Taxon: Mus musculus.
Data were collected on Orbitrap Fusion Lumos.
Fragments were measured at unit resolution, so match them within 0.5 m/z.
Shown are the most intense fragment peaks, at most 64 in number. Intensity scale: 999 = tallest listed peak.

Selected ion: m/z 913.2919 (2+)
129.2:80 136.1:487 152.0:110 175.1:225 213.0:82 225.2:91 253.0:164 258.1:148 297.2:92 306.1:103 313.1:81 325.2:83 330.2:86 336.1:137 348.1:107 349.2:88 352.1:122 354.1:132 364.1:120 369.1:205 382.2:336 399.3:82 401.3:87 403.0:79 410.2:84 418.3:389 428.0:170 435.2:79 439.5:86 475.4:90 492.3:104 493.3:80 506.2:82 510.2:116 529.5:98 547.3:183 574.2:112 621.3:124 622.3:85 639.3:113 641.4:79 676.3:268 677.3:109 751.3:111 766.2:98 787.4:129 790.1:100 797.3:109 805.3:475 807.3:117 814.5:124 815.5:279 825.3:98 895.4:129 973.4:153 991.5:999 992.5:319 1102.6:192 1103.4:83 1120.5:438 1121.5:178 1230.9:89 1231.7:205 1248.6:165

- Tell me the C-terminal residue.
  The residue is arginine (R).

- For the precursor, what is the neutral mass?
  Multiplying (m/z − 1.00728) by 2 gives a neutral mass of 1824.569 Da.

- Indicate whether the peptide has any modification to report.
  Yes. The peptide carries the following: phosphorylation on S2 and phosphorylation on S4.

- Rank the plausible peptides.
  {"GS(ph)GS(ph)EQEGEEEEGGER": "confident"}

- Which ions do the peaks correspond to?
  y(1) = 175.1, b(2) = 225.2, y(4)-NH3 = 401.3, y(4) = 418.3, y(5) = 547.3, y(6) = 676.3, y(6)+i = 677.3, y(7)-H2O = 787.4, y(7) = 805.3, a(7) = 807.3, y(9)-H2O = 973.4, y(9) = 991.5, y(9)+i = 992.5, y(10) = 1120.5, y(10)+i = 1121.5, y(11) = 1248.6